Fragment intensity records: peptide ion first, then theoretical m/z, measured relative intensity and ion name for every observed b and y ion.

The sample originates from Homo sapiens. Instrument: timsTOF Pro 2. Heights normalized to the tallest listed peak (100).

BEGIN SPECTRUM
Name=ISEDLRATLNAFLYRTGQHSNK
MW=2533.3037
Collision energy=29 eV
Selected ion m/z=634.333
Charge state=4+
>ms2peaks
443.74; 100.0 (b8^2)
464.24; 56.6 (y8^2)
500.28; 33.0 (b9^2)
545.77; 70.5 (y9^2)
602.32; 67.0 (y10^2)
613.31; 60.7 (y5)
666.35; 84.4 (b12^2)
675.85; 83.3 (y11^2)
711.37; 41.6 (y12^2)
768.39; 63.0 (y13^2)
785.42; 15.6 (b7)
886.46; 38.7 (b8)
910.97; 50.9 (y16^2)
999.55; 52.0 (b9)
1090.54; 54.9 (y9)
1113.59; 27.2 (b10)
1184.63; 48.6 (b11)
END SPECTRUM

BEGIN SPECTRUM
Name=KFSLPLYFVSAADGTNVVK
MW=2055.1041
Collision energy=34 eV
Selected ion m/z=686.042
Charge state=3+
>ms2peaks
476.29; 76.4 (b4)
617.36; 60.2 (y6)
686.42; 41.5 (b6)
732.39; 46.3 (y7)
803.43; 39.0 (y8)
849.49; 100.0 (b7)
874.46; 59.3 (y9)
961.49; 40.6 (y10)
996.56; 39.8 (b8)
1060.56; 40.6 (y11)
1095.62; 8.9 (b9)
1182.66; 20.3 (b10)
END SPECTRUM

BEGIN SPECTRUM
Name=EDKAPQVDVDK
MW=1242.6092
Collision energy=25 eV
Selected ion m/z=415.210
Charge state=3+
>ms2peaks
262.14; 63.0 (y2)
361.21; 56.3 (y3)
400.71; 100.0 (y7^2)
444.21; 30.3 (b4)
476.24; 73.3 (y4)
500.28; 75.1 (y9^2)
549.26; 62.4 (b10^2)
575.30; 66.1 (y5)
669.32; 15.1 (b6)
703.36; 46.1 (y6)
800.41; 83.6 (y7)
END SPECTRUM

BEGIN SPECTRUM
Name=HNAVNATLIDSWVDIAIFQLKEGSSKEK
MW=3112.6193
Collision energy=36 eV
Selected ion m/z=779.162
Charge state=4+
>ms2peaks
268.63; 35.7 (b5^2)
304.15; 37.2 (b6^2)
323.15; 19.7 (b3)
354.67; 33.0 (b7^2)
404.25; 17.9 (y3)
411.22; 21.7 (b8^2)
422.21; 20.1 (b4)
446.74; 27.8 (y8^2)
467.76; 26.5 (b9^2)
491.28; 24.5 (y4)
536.26; 22.5 (b5)
568.79; 23.6 (b11^2)
578.31; 19.5 (y5)
607.29; 41.4 (b6)
635.34; 8.3 (y6)
640.85; 11.4 (y11^2)
697.39; 18.4 (y12^2)
708.34; 45.1 (b7)
732.91; 37.4 (y13^2)
764.38; 40.0 (y7)
789.45; 30.6 (y14^2)
821.43; 93.2 (b8)
825.42; 13.1 (b15^2)
846.96; 63.5 (y15^2)
892.47; 23.4 (y8)
896.50; 100.0 (y16^2)
934.51; 15.3 (b9)
989.54; 76.6 (y17^2)
1005.56; 15.3 (y9)
1033.05; 44.6 (y18^2)
1049.54; 14.9 (b10)
1090.57; 61.7 (y19^2)
1133.62; 11.2 (y10)
1136.57; 17.1 (b11)
1147.11; 47.9 (y20^2)
1175.63; 9.4 (b21^2)
1203.65; 7.0 (y21^2)
1254.17; 17.3 (y22^2)
1280.68; 16.0 (y11)
1322.65; 9.0 (b12)
1393.77; 23.0 (y12)
1464.81; 8.1 (y13)
END SPECTRUM

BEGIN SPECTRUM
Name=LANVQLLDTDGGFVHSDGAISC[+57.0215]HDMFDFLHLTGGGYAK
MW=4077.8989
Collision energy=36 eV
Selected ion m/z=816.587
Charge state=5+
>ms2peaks
299.17; 99.3 (b3)
381.21; 30.2 (y3)
383.71; 59.3 (y8^2)
398.24; 100.0 (b4)
452.24; 65.6 (y9^2)
526.30; 33.3 (b5)
552.28; 29.8 (y6)
582.31; 34.4 (y11^2)
639.38; 49.5 (b6)
653.33; 37.2 (y7)
713.36; 54.7 (y13^2)
752.47; 38.9 (b7)
766.41; 31.2 (y8)
778.88; 43.5 (y14^2)
834.42; 23.2 (b16^2)
836.40; 32.3 (y15^2)
903.47; 40.0 (y9)
904.92; 42.1 (y16^2)
955.97; 41.1 (b19^2)
968.54; 38.9 (b9)
984.94; 3.2 (y17^2)
1012.51; 3.2 (b20^2)
1016.55; 26.3 (y10)
1083.57; 23.2 (b10)
1250.06; 21.8 (y23^2)
1318.59; 33.3 (y24^2)
1368.12; 23.2 (y25^2)
END SPECTRUM

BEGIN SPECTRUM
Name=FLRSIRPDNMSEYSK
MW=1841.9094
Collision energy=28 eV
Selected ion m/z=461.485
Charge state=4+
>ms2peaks
234.14; 29.9 (y2)
493.28; 59.3 (b8^2)
526.25; 22.8 (y4)
550.30; 100.0 (b9^2)
613.28; 26.2 (y5)
615.82; 2.8 (b10^2)
744.32; 19.4 (y6)
805.39; 26.5 (b13^2)
END SPECTRUM

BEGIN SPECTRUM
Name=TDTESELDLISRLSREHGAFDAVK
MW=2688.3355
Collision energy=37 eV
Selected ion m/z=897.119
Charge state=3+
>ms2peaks
317.22; 100.0 (y3)
318.13; 77.3 (b3)
432.25; 26.2 (y4)
665.35; 72.4 (y12^2)
776.33; 63.8 (b7)
844.43; 77.3 (y8)
891.36; 44.7 (b8)
1078.58; 85.1 (y19^2)
1122.09; 54.6 (y20^2)
1186.61; 46.1 (y21^2)
END SPECTRUM